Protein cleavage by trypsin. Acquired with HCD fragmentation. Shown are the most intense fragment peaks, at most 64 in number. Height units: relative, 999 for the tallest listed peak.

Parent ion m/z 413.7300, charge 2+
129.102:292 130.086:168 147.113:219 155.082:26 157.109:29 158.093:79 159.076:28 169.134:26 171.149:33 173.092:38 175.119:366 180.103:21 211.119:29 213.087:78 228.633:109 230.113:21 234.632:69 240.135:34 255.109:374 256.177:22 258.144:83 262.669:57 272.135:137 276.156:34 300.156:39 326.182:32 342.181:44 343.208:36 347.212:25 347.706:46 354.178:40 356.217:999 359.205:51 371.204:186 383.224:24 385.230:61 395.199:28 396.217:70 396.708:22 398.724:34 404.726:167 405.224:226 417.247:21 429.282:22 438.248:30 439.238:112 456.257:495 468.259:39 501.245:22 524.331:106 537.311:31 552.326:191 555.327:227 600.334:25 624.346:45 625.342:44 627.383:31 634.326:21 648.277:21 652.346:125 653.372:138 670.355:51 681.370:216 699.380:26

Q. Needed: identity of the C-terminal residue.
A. R, arginine.

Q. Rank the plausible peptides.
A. DRVPPSR
How sure: very likely, 95%

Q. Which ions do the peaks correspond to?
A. {"356.217": "y6++", "456.257": "y4", "255.109": "b2-NH3", "175.119": "y1", "555.327": "y5", "371.204": "b3", "404.726": "p-H2O++", "272.135": "b2", "652.346": "b6", "228.633": "y4++", "158.093": "y1-NH3", "234.632": "b4++", "359.205": "y3", "347.706": "y6-NH3++", "624.346": "a6", "342.181": "y3-NH3", "354.178": "b3-NH3", "468.259": "b4", "343.208": "a3", "537.311": "y5-H2O", "438.248": "y4-H2O", "157.109": "y1-H2O", "347.212": "y6-H2O++", "256.177": "internal RV", "634.326": "b6-H2O"}